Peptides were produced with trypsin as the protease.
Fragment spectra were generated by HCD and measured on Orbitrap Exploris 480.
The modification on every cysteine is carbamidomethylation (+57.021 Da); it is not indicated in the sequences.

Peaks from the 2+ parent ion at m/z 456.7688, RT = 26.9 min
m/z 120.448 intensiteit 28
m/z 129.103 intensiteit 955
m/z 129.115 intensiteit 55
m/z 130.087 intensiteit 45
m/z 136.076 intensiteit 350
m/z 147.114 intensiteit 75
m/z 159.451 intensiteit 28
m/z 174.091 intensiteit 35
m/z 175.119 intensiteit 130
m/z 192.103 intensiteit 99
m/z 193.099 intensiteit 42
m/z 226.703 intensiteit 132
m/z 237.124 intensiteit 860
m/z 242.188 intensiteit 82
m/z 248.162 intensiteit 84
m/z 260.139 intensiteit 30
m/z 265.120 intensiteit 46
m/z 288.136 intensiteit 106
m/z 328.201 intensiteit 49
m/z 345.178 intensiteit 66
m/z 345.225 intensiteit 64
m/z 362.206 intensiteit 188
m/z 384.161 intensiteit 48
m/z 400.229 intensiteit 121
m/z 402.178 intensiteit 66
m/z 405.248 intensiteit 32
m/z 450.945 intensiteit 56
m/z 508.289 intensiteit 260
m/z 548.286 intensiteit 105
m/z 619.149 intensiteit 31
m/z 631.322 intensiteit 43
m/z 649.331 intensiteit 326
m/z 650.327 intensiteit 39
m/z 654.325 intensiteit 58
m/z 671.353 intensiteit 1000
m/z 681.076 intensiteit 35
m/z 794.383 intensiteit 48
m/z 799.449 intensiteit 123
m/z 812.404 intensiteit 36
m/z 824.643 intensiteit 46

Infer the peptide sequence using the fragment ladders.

Charge 2+ and m/z 456.7688 put the neutral mass of the precursor at 911.523 Da.

Start at 19.018 (water plus a proton) and follow the y series from the C-terminus:
y1 175.119: +156.101 = R
y3 345.225: +170.106 = a gap, perhaps A + V, or G + L/I
y4 508.289: +163.064 = Y
y5 671.353: +163.064 = Y
y6 799.449: +128.096 = K
Interval from the last y ion to the full peptide (MH+): 113.08 = L/I

Here is the b series, read from the N-terminus and starting from a proton (1.007):
b2 242.188: +241.181 = a gap, perhaps K + L/I
b3 405.248: +163.060 = Y

Reading, N- to C-terminus: LKYY{170.106}R (unresolved stretches are given as masses). Leu and Ile weigh the same, so both are written L.

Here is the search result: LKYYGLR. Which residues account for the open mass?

170.106 = GL (calculated 170.106)
The whole peptide comes to 911.523 Da, against 911.523 measured.

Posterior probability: 98%
Fragment matches:
| m/z | ion |
|---|---|
| 129.115 | imm. R |
| 136.076 | imm. Y |
| 175.119 | y1 |
| 242.188 | b2 |
| 328.201 | y3-NH3 |
| 345.225 | y3 |
| 400.229 | y6++ |
| 405.248 | b3 |
| 508.289 | y4 |
| 654.325 | y5-NH3 |
| 671.353 | y5 |
| 799.449 | y6 |